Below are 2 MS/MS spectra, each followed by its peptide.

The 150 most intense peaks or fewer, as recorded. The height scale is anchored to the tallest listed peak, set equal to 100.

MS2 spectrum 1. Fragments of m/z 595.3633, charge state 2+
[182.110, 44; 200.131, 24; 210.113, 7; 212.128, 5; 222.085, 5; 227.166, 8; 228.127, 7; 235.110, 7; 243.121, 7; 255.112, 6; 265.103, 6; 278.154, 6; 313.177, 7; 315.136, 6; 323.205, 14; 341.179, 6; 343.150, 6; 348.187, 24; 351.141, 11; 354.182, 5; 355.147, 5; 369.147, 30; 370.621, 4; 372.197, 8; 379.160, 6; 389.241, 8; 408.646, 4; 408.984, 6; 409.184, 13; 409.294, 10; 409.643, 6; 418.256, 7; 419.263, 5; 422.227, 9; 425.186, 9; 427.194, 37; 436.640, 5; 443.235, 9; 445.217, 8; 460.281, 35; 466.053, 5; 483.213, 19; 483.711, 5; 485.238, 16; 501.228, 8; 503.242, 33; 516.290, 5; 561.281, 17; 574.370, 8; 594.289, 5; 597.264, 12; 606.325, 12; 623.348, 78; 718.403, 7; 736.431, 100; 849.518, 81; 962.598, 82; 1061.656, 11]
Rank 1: QVLIIYALTR, 99%
Mass error: -9.2 ppm; Cleavages seen: 7 of 9; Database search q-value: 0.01
Fragment annotation: 736.431: y6; 962.598: y8; 849.518: y7; 623.348: y5; 460.281: y4; 323.205: b3-H2O; 606.325: y5-NH3; 1061.656: y9; 389.241: y3

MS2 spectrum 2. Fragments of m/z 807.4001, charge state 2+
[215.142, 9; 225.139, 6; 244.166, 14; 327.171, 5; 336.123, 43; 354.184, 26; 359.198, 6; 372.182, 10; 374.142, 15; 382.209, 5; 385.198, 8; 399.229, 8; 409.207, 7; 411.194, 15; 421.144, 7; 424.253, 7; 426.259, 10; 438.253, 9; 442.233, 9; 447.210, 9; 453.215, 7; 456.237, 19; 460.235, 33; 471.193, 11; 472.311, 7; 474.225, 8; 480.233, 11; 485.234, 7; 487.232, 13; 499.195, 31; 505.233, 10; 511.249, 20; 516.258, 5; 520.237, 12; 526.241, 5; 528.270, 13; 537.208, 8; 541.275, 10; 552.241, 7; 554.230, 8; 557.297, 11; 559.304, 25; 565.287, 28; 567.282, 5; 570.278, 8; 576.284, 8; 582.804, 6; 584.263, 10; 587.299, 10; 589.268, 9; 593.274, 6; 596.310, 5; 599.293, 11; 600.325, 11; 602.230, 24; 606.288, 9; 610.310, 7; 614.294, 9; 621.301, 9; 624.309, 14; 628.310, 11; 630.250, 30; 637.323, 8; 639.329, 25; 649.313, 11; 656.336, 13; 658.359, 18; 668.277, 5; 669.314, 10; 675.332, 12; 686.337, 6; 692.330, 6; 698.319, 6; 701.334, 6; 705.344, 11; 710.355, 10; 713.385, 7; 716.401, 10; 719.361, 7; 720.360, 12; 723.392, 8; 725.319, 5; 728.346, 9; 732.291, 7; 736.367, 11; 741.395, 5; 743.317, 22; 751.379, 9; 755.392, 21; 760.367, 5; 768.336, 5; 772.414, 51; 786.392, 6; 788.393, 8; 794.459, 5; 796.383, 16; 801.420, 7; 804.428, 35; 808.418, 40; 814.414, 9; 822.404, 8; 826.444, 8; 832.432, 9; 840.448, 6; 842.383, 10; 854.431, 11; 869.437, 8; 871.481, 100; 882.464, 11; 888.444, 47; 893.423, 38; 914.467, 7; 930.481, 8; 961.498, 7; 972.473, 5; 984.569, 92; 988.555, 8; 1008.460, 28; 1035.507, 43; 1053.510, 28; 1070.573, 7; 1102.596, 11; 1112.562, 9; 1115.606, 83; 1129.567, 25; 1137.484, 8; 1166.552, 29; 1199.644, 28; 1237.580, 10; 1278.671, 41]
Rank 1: DGYYMIVNVVSEPK, 99%
Mass error: +3.1 ppm; Cleavages seen: 8 of 13; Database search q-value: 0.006
Fragment annotation: 871.481: y8; 984.569: y9; 1115.606: y10; 772.414: y7; 336.123: b3; 1278.671: y11; 460.235: y4; 559.304: y5; 743.317: b6; 755.392: y7-NH3; 244.166: y2; 842.383: b7; 442.233: y4-H2O

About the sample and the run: Proteins were proteolysed with trypsin.